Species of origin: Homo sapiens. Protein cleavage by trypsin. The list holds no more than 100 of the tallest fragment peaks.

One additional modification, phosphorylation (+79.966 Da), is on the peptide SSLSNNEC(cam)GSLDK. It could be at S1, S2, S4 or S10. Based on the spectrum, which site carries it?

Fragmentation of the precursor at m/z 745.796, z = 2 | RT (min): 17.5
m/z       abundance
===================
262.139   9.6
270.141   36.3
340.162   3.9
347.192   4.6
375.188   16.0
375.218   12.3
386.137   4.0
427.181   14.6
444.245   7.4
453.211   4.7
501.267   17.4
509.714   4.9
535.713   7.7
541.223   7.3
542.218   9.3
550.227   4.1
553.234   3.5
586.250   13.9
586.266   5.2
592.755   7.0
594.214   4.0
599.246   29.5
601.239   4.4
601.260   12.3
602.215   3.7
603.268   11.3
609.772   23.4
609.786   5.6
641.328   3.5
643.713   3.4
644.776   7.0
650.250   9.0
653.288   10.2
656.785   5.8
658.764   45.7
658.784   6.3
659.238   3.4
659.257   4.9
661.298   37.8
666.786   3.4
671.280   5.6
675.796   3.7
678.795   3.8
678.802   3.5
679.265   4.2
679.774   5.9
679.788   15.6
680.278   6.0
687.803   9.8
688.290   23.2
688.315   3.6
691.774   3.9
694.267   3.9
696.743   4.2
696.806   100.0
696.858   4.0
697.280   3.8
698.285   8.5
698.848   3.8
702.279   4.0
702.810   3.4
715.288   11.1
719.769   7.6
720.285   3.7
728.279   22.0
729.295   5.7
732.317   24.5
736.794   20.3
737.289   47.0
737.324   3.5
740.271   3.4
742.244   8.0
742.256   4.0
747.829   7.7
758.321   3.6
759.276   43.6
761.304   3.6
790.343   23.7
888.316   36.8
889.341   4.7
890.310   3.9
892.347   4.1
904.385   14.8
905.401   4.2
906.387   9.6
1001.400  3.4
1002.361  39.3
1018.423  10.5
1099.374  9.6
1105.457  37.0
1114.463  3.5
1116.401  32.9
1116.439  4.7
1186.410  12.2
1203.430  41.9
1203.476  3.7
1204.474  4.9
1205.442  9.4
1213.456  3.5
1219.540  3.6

The site is S10, that is, SSLSNNEC(cam)GS(ph)LDK. Ion(s) y6 at 759.276, y7 at 888.316 and y8 at 1002.361: match for S10, no match for S4. The fragment evidence, y11²⁺ at 658.764, y6 at 759.276 and y10 at 1203.430, agrees with S10 but not with S2. y11²⁺ at 658.764, y6 at 759.276 and y10 at 1203.430: consistent with S10, not with S1.

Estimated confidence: 0.99
Assigned peaks: 262.14: y2, 270.14: b3-H2O, 347.19: a4, 375.19: b4, 375.22: y3, 444.25: y4-H3PO4, 501.27: y5-H3PO4, 509.71: y9-H3PO4²⁺, 542.22: y4, 553.23: y10-H3PO4²⁺, 586.25: b6-NH3, 599.25: y5, 602.22: y10²⁺, 603.27: b6, 609.77: y11-H3PO4²⁺, 650.25: y11-NH3²⁺, 653.29: y12-H3PO4²⁺, 658.76: y11²⁺, 661.30: y6-H3PO4, 696.81: prec-H3PO4²⁺, 702.28: y12²⁺, 715.29: b7-NH3, 732.32: b7, 736.79: prec-H2O²⁺, 737.29: prec-NH3²⁺, 742.24: y6-NH3, 759.28: y6, 790.34: y7-H3PO4, 888.32: y7, 892.35: b8, 904.39: y8-H3PO4, 1002.36: y8, 1018.42: y9-H3PO4, 1099.37: y9-NH3, 1105.46: y10-H3PO4, 1116.40: y9, 1186.41: y10-NH3, 1203.43: y10